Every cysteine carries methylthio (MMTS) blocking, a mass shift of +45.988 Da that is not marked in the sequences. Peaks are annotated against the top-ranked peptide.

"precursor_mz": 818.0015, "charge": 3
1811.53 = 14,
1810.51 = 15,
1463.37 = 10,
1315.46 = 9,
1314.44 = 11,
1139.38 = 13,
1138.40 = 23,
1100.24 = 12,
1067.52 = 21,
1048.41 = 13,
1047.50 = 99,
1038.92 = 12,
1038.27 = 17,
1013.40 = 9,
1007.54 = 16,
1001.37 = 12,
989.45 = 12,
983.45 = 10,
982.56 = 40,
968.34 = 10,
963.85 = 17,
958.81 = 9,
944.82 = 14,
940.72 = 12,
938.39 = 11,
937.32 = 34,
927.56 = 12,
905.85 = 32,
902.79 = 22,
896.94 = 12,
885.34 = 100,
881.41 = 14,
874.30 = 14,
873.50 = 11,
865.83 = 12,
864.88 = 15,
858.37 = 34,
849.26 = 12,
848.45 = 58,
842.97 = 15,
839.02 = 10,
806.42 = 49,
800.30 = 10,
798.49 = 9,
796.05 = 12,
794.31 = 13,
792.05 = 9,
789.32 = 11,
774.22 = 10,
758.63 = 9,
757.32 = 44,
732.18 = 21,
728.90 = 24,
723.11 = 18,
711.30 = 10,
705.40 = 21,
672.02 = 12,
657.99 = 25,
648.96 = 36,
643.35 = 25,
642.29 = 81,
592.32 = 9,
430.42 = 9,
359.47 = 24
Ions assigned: 1047.50 = b18 2+ | 642.29 = y6 | 848.45 = b14 2+ | 757.32 = y7 | 648.96 = b11-H2O 2+ | 858.37 = y8 | 937.32 = b8 | 905.85 = b15 2+ | 643.35 = y6 isotope | 657.99 = b11 2+ | 1138.40 = y10 | 1067.52 = y19-H2O 2+ | 732.18 = b12 2+ | 1810.51 = b15 | 1811.53 = b15 isotope | 896.94 = b15-H2O 2+ | 989.45 = y9 | 1314.44 = b11 | 938.39 = b8 isotope | 774.22 = b7 | 592.32 = b10-H2O 2+ | 758.63 = y13 2+ | 1315.46 = b11 isotope
Plausible peptides: {"WNAESDAYYTLCMTDPDAPSR": "very high"}
Modified residues: only the fixed ones; Molecular formula: C104H150N26O37S3; Precursor error: +0.4 ppm; Bonds covered: 8 of 20; Measured neutral mass: 2450.983 Da

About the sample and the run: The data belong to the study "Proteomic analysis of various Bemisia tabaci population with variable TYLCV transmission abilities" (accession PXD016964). The specimen is from Bemisia tabaci. The sample: material: whole adult insects; medium: cotton seedlings. Enzymatic digestion was performed using trypsin. For these measurements the instrument was LTQ Orbitrap Velos. Expect fragment mass errors of up to 0.5 m/z.